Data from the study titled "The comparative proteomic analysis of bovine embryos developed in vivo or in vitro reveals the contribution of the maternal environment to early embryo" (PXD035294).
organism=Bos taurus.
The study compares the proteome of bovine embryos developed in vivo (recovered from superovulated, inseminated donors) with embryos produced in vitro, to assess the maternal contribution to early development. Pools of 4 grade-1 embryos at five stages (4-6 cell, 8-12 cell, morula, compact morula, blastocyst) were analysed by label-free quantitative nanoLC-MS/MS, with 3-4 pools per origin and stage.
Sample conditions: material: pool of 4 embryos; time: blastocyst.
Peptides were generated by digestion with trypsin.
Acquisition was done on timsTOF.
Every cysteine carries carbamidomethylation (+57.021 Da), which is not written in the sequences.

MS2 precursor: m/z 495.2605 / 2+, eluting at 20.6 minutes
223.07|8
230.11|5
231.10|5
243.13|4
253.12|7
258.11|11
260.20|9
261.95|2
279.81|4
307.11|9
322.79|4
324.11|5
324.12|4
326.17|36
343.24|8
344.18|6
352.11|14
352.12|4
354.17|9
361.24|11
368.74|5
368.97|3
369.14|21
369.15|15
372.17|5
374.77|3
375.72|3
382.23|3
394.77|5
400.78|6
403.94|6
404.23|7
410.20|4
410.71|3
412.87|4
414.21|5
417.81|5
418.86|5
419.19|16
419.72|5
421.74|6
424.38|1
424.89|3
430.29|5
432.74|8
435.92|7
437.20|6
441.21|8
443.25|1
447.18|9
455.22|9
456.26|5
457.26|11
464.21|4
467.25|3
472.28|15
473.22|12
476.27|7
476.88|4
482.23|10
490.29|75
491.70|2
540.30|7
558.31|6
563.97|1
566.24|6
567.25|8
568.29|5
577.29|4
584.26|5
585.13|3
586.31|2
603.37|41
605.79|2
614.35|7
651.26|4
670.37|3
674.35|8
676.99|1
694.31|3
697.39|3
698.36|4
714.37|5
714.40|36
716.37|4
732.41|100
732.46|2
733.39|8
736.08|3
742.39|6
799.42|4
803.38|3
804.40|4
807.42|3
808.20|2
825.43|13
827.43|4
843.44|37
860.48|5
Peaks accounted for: 260.20 is y2 +LK | 361.24 is y3 +T | 490.29 is y4 +E | 603.37 is y5 +L | 732.41 is y6 +E | 860.48 is y7 +Q | 258.11 is b2 +EQ | 472.28 is y4-H2O | 714.40 is y6-H2O | 843.44 is y7-NH3 | 421.74 is y7-H2O 2+ | 369.14 is b3-H2O | 482.23 is b4-H2O | 230.11 is a2 | 243.13 is internal EL | 326.17 is internal LET-H2O | 344.18 is internal LET | 372.17 is internal ELE | 473.22 is internal ELET
Proposed sequence: EQELETLK, 99%
Modifications: none | Monoisotopic mass: 988.5077 Da | Error: -1.3 ppm | Explained intensity: 51% | Bond coverage: 6 of 7 | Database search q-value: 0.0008 | Protein match: DNA topoisomerase 2 (TOP2A, F1MDU7) | Residues: 1152-1159 | Organism: Bos taurus | Observed mass: 988.506 Da